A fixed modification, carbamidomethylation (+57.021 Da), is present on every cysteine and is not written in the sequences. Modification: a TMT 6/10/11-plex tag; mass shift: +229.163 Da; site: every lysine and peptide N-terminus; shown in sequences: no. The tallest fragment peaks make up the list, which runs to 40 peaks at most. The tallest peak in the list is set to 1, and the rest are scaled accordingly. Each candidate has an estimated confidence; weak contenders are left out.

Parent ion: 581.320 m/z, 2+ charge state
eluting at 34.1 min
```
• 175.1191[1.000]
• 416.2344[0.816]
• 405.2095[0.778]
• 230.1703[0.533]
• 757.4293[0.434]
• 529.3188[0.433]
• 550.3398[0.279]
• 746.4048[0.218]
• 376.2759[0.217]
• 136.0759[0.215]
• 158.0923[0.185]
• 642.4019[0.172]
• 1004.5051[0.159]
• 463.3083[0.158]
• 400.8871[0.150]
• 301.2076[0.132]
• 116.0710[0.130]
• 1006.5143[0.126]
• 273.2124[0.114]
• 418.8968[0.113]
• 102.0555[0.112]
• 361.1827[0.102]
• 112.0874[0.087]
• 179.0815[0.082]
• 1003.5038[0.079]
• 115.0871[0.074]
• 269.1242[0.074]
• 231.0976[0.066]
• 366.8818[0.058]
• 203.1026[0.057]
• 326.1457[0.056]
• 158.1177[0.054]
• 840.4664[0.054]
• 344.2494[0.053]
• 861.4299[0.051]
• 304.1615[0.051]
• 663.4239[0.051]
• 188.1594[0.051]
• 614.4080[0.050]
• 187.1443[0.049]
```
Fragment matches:
175.12  y1 +R
304.16  y2 +E
405.21  y3 +T
746.40  y6 +LID
861.43  y7 +D
301.21  b1 +A
416.23  b2 +D
529.32  b3 +L
642.40  b4 +I
757.43  b5 +D
158.09  y1-NH3
840.47  b6-H2O
273.21  a1
614.41  a4
203.10  int TE-CO
231.10  int TE
102.06  immonium E
112.09  immonium R-NH3
230.17  cleaved tag
Call: ADLIDTER (very strong, 99%)
PTMs: only the fixed ones
Intensity explained: 70%
Bond coverage: 7 of 7
Organism: Mus musculus
Measured neutral mass: 1160.625 Da

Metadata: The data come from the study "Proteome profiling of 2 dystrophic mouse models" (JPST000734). The sample was taken from Mus musculus. Sample conditions: strain: C57BL/6 background; material: tibialis anterior muscle; health: mixed: healthy and Duchenne muscular dystrophy models; time: 80 weeks of age; multiplexed genotypes: wild type, mdx, mdx52 (3 mice each); fraction: IEF fraction 16. The proteins had been digested by trypsin. Run on Q Exactive, fragmented with HCD.